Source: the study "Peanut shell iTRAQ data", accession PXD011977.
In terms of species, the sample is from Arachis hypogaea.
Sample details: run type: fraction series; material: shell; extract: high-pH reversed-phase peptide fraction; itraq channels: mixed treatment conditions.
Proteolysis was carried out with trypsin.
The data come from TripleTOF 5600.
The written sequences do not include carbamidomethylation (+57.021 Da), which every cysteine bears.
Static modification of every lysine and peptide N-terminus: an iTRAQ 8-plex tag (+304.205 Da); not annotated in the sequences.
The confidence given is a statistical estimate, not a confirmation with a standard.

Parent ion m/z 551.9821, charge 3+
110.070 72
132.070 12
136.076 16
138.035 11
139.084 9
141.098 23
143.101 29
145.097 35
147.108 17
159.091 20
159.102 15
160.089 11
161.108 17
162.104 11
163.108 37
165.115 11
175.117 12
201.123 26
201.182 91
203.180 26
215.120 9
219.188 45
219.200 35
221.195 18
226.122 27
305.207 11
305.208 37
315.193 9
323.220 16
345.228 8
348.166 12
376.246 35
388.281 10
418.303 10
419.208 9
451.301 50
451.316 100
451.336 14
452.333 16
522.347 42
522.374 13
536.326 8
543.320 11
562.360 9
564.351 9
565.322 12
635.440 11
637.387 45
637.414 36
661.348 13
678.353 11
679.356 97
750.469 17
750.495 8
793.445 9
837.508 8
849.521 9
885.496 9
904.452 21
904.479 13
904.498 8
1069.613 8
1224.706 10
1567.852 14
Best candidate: ATSDPQIWK
Confidence in the match: very high, 99%
Alternative assignments: nothing close
Chemical formula: C61[13C]14H120N18[15N]2O21
Calculated monoisotopic mass: 1652.9347 Da
Precursor error: -6.2 ppm
Bond coverage: 5 of 8
Precursor neutral mass: 1652.924 Da
Residues the ladder does not order: T2-D4, P5-Q6
Annotation:
- immonium W, 159.091
- intact tag, 305.208
- b1+, 376.246
- y1+, 451.316
- a3+, 536.326
- y2+, 637.387
- b4-H2O+, 661.348
- b4+, 679.356
- y3+, 750.469
- b6+, 904.479